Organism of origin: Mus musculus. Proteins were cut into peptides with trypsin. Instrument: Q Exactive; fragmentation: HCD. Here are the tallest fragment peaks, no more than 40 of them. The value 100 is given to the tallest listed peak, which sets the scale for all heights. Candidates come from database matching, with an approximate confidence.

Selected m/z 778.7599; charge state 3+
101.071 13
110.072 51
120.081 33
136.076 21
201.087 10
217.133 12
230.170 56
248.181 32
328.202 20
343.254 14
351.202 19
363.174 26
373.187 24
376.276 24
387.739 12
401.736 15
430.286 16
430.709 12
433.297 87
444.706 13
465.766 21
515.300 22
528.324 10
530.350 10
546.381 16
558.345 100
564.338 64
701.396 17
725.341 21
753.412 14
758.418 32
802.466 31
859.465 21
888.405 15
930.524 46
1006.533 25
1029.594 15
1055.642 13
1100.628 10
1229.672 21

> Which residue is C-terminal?
Residue: lysine (K).

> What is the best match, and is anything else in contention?
1) [TMT6plex]-LSQPFQVAEVFTGHMGK[TMT6plex] [99%]

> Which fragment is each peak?
376.276 -> y1 +K[TMT6plex], 433.297 -> y2 +G, 564.338 -> y3 +M, 701.396 -> y4 +H, 351.202 -> y4++, 758.418 -> y5 +G, 859.465 -> y6 +T, 1006.533 -> y7 +F, 343.254 -> b1 +[TMT6plex]-L, 430.286 -> b2 +S, 558.345 -> b3 +Q, 802.466 -> b5 +PF, 930.524 -> b6 +Q, 1029.594 -> b7 +V, 1100.628 -> b8 +A, 1229.672 -> b9 +E, 530.350 -> a3, 201.087 -> int(AE), 373.187 -> int(QPF), 101.071 -> Q immonium, 110.072 -> H immonium, 120.081 -> F immonium, 230.170 -> cleaved tag

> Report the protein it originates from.
ATP synthase F(1) complex catalytic subunit beta, mitochondrial (Atp5f1b, P56480), residues 464 to 480.